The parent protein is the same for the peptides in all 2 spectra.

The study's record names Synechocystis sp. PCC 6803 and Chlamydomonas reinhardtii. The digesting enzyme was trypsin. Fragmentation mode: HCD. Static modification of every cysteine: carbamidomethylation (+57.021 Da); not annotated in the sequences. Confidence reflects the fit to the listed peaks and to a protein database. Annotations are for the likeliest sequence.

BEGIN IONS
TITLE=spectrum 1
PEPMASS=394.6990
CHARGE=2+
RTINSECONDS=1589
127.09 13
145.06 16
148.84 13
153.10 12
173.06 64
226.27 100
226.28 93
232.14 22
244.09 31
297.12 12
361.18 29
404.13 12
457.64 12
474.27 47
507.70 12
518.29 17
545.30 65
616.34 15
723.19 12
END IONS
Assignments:
145.06 a2
173.06 b2
232.14 y2
244.09 b3
297.12 b4-H2O
361.18 y3
474.27 y4
545.30 y5
616.34 y6
Interpretation: DGAALEGR
P(correct): 0.99
Close rivals: -

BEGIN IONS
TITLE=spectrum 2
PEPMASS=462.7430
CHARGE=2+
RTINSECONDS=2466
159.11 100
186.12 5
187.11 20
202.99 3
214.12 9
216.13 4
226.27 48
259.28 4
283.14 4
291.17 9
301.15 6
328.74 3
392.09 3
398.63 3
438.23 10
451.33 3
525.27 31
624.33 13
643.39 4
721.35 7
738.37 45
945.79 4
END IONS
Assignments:
159.11 a2
186.12 int. VN-CO
187.11 b2
214.12 int. VN
216.13 y2-H2O
283.14 b3-H2O
291.17 y3
301.15 b3
438.23 y4
525.27 y5
624.33 y6
721.35 y7-NH3
738.37 y7
Interpretation: SVNVSFGSK
P(correct): 0.99
Close rivals: -

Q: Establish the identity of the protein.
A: Geranylgeranyl diphosphate reductase, chloroplastic (CHLRE_01g050950v5, A8HNE8, Chlamydomonas reinhardtii).

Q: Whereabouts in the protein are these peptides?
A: DGAALEGR (71-78), SVNVSFGSK (487-495).

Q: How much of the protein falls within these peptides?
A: They account for 17 of the protein's 504 residues (3%).